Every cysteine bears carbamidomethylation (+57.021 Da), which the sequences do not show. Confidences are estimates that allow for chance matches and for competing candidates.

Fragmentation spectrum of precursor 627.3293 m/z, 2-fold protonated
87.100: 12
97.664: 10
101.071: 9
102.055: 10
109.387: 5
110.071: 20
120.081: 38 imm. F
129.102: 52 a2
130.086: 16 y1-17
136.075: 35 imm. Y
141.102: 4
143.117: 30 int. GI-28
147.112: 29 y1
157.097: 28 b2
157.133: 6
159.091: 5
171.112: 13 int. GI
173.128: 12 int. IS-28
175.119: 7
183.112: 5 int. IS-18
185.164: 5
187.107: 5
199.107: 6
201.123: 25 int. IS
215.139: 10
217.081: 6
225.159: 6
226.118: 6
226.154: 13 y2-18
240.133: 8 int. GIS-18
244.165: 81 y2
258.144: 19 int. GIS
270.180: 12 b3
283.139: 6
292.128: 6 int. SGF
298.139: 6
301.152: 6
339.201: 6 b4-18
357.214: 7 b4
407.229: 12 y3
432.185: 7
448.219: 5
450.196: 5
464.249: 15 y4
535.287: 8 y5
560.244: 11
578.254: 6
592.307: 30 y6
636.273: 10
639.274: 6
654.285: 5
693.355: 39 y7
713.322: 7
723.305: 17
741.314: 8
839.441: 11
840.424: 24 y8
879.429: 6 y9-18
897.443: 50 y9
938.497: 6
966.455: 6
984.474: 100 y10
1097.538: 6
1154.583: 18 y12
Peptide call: VGISGFTGAGYPK
Match confidence: high, 99%
Explained intensity: 73%
Bonds covered: 12 of 12
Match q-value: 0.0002
Residues whose order the peaks leave open: none

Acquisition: Experimental condition: organism: Homo sapiens; material: dental calculus (archaeological). Digest: trypsin. MS instrument: Q Exactive Plus | fragmentation: HCD.